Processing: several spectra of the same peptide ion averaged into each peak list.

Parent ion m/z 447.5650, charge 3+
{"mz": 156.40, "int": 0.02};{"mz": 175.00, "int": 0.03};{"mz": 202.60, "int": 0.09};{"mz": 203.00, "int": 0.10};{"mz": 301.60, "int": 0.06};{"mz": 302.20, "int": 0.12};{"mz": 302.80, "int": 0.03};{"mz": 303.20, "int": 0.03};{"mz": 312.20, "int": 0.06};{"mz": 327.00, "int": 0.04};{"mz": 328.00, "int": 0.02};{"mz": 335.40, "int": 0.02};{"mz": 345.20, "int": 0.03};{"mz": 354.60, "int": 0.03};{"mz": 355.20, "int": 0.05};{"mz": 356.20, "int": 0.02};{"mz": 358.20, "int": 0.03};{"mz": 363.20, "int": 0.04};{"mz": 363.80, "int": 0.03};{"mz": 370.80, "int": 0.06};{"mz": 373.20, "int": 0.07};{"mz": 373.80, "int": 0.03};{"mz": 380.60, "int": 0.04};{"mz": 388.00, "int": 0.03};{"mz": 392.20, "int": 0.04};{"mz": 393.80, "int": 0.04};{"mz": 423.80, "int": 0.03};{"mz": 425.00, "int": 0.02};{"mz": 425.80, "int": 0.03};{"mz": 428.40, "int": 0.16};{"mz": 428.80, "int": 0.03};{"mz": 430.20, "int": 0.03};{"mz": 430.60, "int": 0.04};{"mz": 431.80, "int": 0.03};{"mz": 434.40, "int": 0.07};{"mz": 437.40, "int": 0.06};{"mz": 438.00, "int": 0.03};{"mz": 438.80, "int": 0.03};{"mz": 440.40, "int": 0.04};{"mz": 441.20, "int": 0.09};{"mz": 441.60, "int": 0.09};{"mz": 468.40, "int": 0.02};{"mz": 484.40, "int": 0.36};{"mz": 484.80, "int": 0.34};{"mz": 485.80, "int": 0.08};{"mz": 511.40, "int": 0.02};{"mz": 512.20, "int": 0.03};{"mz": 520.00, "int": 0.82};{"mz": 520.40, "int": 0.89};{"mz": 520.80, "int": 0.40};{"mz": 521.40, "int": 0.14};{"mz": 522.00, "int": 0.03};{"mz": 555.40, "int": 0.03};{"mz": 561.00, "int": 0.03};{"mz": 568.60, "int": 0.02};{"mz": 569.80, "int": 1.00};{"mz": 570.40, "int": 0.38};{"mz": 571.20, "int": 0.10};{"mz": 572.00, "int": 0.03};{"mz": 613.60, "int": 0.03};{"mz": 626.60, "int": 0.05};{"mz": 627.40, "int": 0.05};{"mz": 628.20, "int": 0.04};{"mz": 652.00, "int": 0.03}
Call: SDVAIDDISLHR [0.99]
Modifications: none; Calculated monoisotopic mass: 1339.6732 Da; Intensity explained: 42%; Backbone bonds with an ion: 6 of 11
Assignments:
{"mz": 156.40, "int": 0.02} <?>;{"mz": 175.00, "int": 0.03} <?>;{"mz": 202.60, "int": 0.09} <?>;{"mz": 203.00, "int": 0.10} <b_2>;{"mz": 301.60, "int": 0.06} <?>;{"mz": 302.20, "int": 0.12} <b_3>;{"mz": 302.80, "int": 0.03} <?>;{"mz": 303.20, "int": 0.03} <?>;{"mz": 312.20, "int": 0.06} <y_2>;{"mz": 327.00, "int": 0.04} <?>;{"mz": 328.00, "int": 0.02} <?>;{"mz": 335.40, "int": 0.02} <?>;{"mz": 345.20, "int": 0.03} <?>;{"mz": 354.60, "int": 0.03} <?>;{"mz": 355.20, "int": 0.05} <?>;{"mz": 356.20, "int": 0.02} <?>;{"mz": 358.20, "int": 0.03} <?>;{"mz": 363.20, "int": 0.04} <?>;{"mz": 363.80, "int": 0.03} <?>;{"mz": 370.80, "int": 0.06} <?>;{"mz": 373.20, "int": 0.07} <b_4>;{"mz": 373.80, "int": 0.03} <?>;{"mz": 380.60, "int": 0.04} <?>;{"mz": 388.00, "int": 0.03} <?>;{"mz": 392.20, "int": 0.04} <?>;{"mz": 393.80, "int": 0.04} <?>;{"mz": 423.80, "int": 0.03} <?>;{"mz": 425.00, "int": 0.02} <?>;{"mz": 425.80, "int": 0.03} <?>;{"mz": 428.40, "int": 0.16} <y_7++>;{"mz": 428.80, "int": 0.03} <?>;{"mz": 430.20, "int": 0.03} <?>;{"mz": 430.60, "int": 0.04} <?>;{"mz": 431.80, "int": 0.03} <?>;{"mz": 434.40, "int": 0.07} <?>;{"mz": 437.40, "int": 0.06} <?>;{"mz": 438.00, "int": 0.03} <?>;{"mz": 438.80, "int": 0.03} <?>;{"mz": 440.40, "int": 0.04} <?>;{"mz": 441.20, "int": 0.09} <?>;{"mz": 441.60, "int": 0.09} <parent-H2O+++>;{"mz": 468.40, "int": 0.02} <?>;{"mz": 484.40, "int": 0.36} <?>;{"mz": 484.80, "int": 0.34} <y_8++>;{"mz": 485.80, "int": 0.08} <?>;{"mz": 511.40, "int": 0.02} <?>;{"mz": 512.20, "int": 0.03} <y_4>;{"mz": 520.00, "int": 0.82} <?>;{"mz": 520.40, "int": 0.89} <y_9++>;{"mz": 520.80, "int": 0.40} <?>;{"mz": 521.40, "int": 0.14} <?>;{"mz": 522.00, "int": 0.03} <?>;{"mz": 555.40, "int": 0.03} <?>;{"mz": 561.00, "int": 0.03} <?>;{"mz": 568.60, "int": 0.02} <?>;{"mz": 569.80, "int": 1.00} <y_10++>;{"mz": 570.40, "int": 0.38} <?>;{"mz": 571.20, "int": 0.10} <?>;{"mz": 572.00, "int": 0.03} <?>;{"mz": 613.60, "int": 0.03} <?>;{"mz": 626.60, "int": 0.05} <?>;{"mz": 627.40, "int": 0.05} <?>;{"mz": 628.20, "int": 0.04} <?>;{"mz": 652.00, "int": 0.03} <?>

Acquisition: Organism(s): Danio rerio. Ions fragmented via CID. Low-resolution MS/MS; allow 0.5 m/z on fragment masses.